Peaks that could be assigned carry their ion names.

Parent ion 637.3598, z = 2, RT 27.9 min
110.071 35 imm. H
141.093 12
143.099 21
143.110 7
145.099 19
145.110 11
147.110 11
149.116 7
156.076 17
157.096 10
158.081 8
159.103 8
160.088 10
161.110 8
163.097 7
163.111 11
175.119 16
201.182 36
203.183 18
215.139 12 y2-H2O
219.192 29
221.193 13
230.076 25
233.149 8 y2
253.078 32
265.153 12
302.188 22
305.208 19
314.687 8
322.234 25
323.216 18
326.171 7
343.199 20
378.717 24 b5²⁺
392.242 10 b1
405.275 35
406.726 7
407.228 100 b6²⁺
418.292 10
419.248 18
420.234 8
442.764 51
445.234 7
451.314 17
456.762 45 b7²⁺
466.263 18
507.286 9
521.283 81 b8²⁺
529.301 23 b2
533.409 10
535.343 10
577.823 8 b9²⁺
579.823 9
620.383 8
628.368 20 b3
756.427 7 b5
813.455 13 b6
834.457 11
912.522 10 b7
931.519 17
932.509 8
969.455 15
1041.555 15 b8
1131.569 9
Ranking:
1. (itraq8)-SHVGAGVELT (prob. 99%)
PTMs: an iTRAQ 8-plex tag on the N-terminus; Elemental formula: C48[13C]7H92N15[15N]O18; Share of listed intensity explained: 35%; Backbone bonds with an ion: 8 of 9; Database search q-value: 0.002; Cleavage: one end was not made by the enzyme; Residues the ladder does not order: G4-A5

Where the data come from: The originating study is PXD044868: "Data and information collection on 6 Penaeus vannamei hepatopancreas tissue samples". Sample species: Penaeus vannamei. Cleavage enzyme: trypsin. Run on Q Exactive HF.